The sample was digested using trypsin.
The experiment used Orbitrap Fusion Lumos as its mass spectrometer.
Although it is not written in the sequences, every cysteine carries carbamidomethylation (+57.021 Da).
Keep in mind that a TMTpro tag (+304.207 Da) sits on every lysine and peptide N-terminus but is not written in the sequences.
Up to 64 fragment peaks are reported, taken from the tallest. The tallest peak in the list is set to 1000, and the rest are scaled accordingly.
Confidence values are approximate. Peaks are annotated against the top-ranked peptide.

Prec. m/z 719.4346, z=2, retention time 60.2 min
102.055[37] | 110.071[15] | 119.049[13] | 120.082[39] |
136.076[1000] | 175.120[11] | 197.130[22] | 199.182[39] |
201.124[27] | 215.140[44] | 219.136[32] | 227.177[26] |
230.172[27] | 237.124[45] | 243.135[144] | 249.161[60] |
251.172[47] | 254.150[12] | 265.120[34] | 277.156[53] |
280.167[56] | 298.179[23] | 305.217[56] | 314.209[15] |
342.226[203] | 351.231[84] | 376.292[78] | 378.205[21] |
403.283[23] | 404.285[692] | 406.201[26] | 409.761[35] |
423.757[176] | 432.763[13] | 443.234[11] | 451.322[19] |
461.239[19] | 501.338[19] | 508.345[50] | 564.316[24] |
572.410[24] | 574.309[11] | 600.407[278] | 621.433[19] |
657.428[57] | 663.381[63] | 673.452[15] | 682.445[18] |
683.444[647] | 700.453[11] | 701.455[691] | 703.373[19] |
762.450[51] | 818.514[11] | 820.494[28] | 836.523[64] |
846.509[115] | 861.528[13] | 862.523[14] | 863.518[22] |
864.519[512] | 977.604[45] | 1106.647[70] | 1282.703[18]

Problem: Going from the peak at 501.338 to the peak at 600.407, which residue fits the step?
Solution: Measured gap 99.069 versus residue mass 99.068: a match to valine (V).

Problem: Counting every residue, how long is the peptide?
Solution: A total of 10 residues.

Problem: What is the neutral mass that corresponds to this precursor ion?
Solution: 1436.855 Da = 2 × (m/z − 1.00728).

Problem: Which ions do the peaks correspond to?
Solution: 219.14 [y2 +LS], 404.29 [b1 +V], 501.34 [b2 +P], 600.41 [b3 +V], 701.46 [b4 +T], 864.52 [b5 +Y], 977.60 [b6 +L], 1106.65 [b7 +E], 201.12 [y2-18], 314.21 [y3-18], 683.44 [b4-18], 846.51 [b5-18], 376.29 [a1], 572.41 [a3], 836.52 [a5], 197.13 [int PV], 199.18 [int LL-28], 215.14 [int LE-28], 227.18 [int LL], 237.12 [int TY-28], 243.14 [int LE], 249.16 [int YL-28], 265.12 [int TY], 277.16 [int YL], 280.17 [int PVT-18], 298.18 [int PVT], 378.21 [int TYL], 406.20 [int YLE], 461.24 [int PVTY], 703.37 [int PVTYLE], 102.06 [imm(E)], 136.08 [imm(Y)], 305.22 [intact tag]

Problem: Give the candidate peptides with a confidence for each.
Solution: VPVTYLELLS 0.99
Likely interfering peptide: AMGVVVATGVNTEIGK, 3+, precursor 718.76. Ions: 451.32 [y1], 508.35 [y2], 564.32 [b3], 621.43 [y3], 663.38 [b4], 762.45 [b5], 861.53 [b6]